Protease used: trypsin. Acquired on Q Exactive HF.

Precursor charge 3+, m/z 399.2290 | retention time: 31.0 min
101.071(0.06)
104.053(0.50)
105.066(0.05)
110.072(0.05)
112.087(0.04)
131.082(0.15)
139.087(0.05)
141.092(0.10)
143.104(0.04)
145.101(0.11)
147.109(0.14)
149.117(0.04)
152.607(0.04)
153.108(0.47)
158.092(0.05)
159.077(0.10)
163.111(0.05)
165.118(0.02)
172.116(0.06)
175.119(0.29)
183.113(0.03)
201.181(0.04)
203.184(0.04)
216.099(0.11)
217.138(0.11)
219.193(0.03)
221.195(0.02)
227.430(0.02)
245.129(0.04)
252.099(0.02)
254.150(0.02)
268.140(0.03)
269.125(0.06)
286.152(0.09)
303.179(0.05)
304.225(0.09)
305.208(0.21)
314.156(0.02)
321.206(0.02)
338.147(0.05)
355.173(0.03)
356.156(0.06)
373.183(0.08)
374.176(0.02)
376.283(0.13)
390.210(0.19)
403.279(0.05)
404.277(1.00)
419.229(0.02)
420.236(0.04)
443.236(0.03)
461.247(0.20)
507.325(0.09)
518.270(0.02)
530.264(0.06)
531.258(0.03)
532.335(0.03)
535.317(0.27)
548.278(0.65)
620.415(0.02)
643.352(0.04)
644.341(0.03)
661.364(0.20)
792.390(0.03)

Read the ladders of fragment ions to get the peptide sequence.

Taking the precursor at m/z 399.2290 with its charge of 3+, we get a neutral mass of 1194.665 Da.

y series, C-terminal end first, starting from the mass of water plus a proton (19.018):
y1 175.119: +156.101 = R
y2 303.179: +128.060 = Q
y3 390.210: +87.031 = S
y4 461.247: +71.037 = A
y5 548.278: +87.031 = S
y6 661.364: +113.086 = L/I
From the final y ion to the whole peptide (MH+): 534.31 = perhaps E + T, or M + V, after taking off the terminal +304.21 (order unknown)

We read the b series from the N-terminus, starting from a proton (1.007):
b1 404.277: +403.270 = V with the terminal +304.21
b2 535.317: +131.040 = M

Match = [iTRAQ8plex]-VMLSASQR, mass (calc.) = 1194.670 Da. Note that the steps do not separate L from I.

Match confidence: confident
Explained peaks: Imm-Q (101.071) | Imm-M (104.053) | Imm-R-NH3 (112.087) | internal SA-CO (131.082) | y1-NH3 (158.092) | internal SA (159.077) | y1 (175.119) | internal SQ (216.099) | y2-NH3 (286.152) | y2 (303.179) | y3-NH3 (373.183) | a1 (376.283) | y3 (390.210) | b1 (404.277) | y4-H2O (443.236) | y4 (461.247) | a2 (507.325) | y5-H2O (530.264) | y5-NH3 (531.258) | b2 (535.317) | y5 (548.278) | a3 (620.415) | y6-H2O (643.352) | y6-NH3 (644.341) | y6 (661.364)